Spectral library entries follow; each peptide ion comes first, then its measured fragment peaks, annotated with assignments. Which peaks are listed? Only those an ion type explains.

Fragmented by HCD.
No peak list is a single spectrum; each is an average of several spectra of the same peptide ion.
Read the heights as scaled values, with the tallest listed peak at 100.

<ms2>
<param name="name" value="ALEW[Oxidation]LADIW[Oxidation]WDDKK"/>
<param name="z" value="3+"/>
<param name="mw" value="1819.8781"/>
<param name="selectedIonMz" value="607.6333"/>
<peak_mz>157.132 159.091 185.127 275.206 300.153 314.110 332.123 498.232 505.256 596.786 644.324 653.323 691.335 745.355 745.858 754.362 754.859 809.873 810.386 818.874 893.415 1121.524 1192.556 1193.577</peak_mz>
<i>100.0 4.1 48.6 18.9 6.9 11.7 6.9 4.8 10.8 5.2 4.0 6.9 34.7 24.8 25.8 5.7 6.0 14.6 23.8 5.6 4.3 4.9 11.6 5.4</i>
<label>"a2" "immonium W" "b2" "y2" "internal LAD" "internal EW[Oxidation]-H2O" "internal EW[Oxidation]" "b4-H2O" "y4" "y9^2+" "y10-H2O^2+" "y10^2+" "y5" "y11-H2O^2+" "y11-NH3^2+" "y11^2+" "y11^2+ M+1" "y12-H2O^2+" "y12-NH3^2+" "y12^2+" "y6" "y8" "y9" "y9 M+1"</label>
</ms2>
How sure: firm, 98%